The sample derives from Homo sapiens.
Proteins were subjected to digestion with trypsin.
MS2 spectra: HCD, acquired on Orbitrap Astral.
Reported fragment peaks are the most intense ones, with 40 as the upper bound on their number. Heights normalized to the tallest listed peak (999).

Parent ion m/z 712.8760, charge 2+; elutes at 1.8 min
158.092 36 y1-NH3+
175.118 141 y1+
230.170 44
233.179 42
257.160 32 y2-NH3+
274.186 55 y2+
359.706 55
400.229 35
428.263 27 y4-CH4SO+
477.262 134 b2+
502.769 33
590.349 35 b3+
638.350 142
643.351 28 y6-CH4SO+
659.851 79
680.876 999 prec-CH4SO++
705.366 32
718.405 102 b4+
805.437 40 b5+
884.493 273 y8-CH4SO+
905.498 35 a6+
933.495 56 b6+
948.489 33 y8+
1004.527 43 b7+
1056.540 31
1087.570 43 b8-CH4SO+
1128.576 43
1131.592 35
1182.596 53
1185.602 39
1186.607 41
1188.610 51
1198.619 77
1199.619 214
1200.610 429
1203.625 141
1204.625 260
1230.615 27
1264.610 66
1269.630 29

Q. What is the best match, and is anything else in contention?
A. [TMTpro]-GDLQSQAM[Oxidation]VR, probability 0.99

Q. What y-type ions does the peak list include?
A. y1, y2 and y8.

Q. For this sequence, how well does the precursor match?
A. The expected m/z is 712.8780, making the error -2.8 ppm.

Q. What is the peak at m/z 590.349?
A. m/z 590.349 is assigned as b3+, that is, the first 3 residues (GDL), charge 1+.